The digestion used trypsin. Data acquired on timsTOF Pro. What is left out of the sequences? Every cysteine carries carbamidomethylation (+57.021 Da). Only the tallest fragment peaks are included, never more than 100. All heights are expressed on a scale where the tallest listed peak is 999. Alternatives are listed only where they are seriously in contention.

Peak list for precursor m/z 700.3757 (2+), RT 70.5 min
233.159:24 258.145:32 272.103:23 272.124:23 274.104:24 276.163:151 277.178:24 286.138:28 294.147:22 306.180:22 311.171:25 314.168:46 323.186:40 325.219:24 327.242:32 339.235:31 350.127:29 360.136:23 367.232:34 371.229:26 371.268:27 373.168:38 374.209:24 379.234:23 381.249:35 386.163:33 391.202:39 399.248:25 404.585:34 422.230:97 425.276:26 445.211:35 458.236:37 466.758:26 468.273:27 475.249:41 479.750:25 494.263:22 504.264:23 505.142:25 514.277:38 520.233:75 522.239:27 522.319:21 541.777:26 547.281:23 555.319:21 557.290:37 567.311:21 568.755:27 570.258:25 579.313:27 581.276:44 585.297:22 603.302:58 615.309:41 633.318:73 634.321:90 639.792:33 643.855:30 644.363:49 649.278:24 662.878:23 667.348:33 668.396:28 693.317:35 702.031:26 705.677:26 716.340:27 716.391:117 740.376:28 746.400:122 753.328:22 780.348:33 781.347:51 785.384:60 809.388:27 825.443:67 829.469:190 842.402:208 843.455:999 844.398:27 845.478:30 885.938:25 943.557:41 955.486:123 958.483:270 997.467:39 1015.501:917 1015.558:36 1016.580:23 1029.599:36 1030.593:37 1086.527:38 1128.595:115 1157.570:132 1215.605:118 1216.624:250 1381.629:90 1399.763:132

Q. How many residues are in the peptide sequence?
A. Length: 13 residues.

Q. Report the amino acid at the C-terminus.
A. R, that is, arginine.

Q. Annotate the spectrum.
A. 276.163 y2, 520.233 y4, 633.318 y5, 746.400 y6, 843.455 y7, 422.230 y7++, 958.483 y8, 479.750 y8++, 1015.501 y9, 1128.595 y10, 1215.605 y11, 557.290 b6, 615.309 y5-H2O, 825.443 y7-H2O, 367.232 b4-H2O, 258.145 internal-SIG, 286.138 internal-IGD, 371.229 internal-ISIG, 373.168 internal-SIGD

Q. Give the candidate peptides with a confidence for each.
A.
- AISIGDPLLEDTR (confident, 99%)
Probably co-isolated: GDVVSILLEQQAK/2 at m/z 700.39, with 272.124 b3, 603.302 y5, 716.391 y6, 829.469 y7